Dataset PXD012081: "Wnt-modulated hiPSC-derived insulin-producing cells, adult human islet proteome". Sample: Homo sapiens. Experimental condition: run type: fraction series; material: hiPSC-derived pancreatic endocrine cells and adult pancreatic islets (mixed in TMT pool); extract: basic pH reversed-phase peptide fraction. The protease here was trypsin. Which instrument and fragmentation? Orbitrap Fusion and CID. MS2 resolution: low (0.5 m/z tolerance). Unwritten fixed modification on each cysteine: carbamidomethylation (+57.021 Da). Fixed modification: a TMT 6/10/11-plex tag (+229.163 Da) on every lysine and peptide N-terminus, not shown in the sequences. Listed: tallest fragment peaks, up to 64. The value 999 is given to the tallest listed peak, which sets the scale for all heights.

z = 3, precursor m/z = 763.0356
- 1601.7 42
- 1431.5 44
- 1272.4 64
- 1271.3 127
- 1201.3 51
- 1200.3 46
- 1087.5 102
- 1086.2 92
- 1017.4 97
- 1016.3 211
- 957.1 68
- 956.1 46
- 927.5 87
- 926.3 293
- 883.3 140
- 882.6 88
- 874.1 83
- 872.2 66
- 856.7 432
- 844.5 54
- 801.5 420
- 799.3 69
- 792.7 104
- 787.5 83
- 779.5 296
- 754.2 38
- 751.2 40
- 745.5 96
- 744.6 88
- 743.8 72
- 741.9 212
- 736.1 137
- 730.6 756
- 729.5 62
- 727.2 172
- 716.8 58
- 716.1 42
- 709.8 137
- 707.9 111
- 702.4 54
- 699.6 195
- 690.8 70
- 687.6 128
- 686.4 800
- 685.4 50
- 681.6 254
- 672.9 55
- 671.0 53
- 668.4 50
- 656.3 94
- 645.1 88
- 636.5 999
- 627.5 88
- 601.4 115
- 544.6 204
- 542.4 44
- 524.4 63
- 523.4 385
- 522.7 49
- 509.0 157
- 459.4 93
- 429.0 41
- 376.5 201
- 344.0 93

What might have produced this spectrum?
{"NAEGEPVCNACGLYM(+15.99)K": "99%"}

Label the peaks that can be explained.
636.5 b(10) 2+, 686.4 y(3), 730.6 b(5) or y(10) 2+, 856.7 y(5), 801.5 b(13) 2+, 523.4 y(2), 779.5 y(11) 2+, 681.6 y(9) 2+, 376.5 y(1), 509.0 y(6) 2+, 883.3 b(14) 2+, 736.1 b(12)-H2O 2+, 601.4 b(4) or y(8) 2+, 1087.5 y(7), 627.5 b(10)-H2O 2+, 874.1 b(14)-H2O 2+, 524.4 y(2) iso1, 702.4 a(5), 668.4 y(3)-H2O, 1431.5 b(11), 1601.7 b(13), 429.0 y(5) 2+

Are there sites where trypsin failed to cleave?
Missed sites: 0.

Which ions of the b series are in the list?
b10, b11, b13 and b14.

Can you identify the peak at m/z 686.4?
The peak at m/z 686.4 comes from y(3), that is, the last 3 residues (YMK), charge 1+.

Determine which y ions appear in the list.
y1, y2, y3, y5, y6, y7, y9 and y11.